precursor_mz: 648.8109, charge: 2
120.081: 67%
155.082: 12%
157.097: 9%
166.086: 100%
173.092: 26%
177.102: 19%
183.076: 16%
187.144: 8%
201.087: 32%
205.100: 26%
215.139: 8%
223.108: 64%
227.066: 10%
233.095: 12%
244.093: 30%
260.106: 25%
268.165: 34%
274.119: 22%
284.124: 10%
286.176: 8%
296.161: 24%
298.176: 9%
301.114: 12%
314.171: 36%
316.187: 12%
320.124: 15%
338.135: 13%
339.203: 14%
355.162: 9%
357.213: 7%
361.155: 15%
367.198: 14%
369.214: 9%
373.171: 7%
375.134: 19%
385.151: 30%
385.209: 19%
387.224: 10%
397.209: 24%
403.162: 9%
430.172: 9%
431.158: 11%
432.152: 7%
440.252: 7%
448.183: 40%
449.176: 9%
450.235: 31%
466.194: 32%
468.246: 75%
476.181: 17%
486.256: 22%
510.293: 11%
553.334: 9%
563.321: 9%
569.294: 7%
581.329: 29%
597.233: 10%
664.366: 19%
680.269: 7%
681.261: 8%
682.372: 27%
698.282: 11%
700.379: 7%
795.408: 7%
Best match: EALATITMQDGF
Assignment confidence: firm
Lower-ranked matches: none in contention
PTMs: none; Molecular formula: C56H89N13O20S; Precursor mass error: +0.4 ppm; Share of listed intensity explained: 72%; Bonds covered: 10 of 11; Source protein: Myelin and lymphocyte protein (MAL, P21145); Protein positions: 106-117; Organism: Homo sapiens; Order taken from the database: E1-A2
Matched peaks:
166.086	y1
468.246	b5-H2O
120.081	imm. F
223.108	y2
448.183	y4-H2O
314.171	b3
466.194	y4
201.087	b2
244.093	int QD
581.329	b6-H2O
682.372	b7-H2O
173.092	a2
205.100	int TM-CO
260.106	int MQ
296.161	b3-H2O
486.256	b5
385.209	b4
375.134	int MQD
476.181	int TMQD
183.076	b2-H2O
361.155	int TMQ
320.124	y3-H2O
367.198	b4-H2O
338.135	y3
233.095	int TM
301.114	int QDG
316.187	int TIT
698.282	y6
597.233	y5
387.224	int ATIT
298.176	int TIT-H2O
286.176	a3
215.139	int TI
187.144	int TI-CO
681.261	y6-NH3
680.269	y6-H2O
357.213	a4
432.152	int MQDG

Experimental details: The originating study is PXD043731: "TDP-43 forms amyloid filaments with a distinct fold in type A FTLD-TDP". Biological source: Homo sapiens. Proteolysis: chymotrypsin. These are HCD spectra acquired on Orbitrap Eclipse.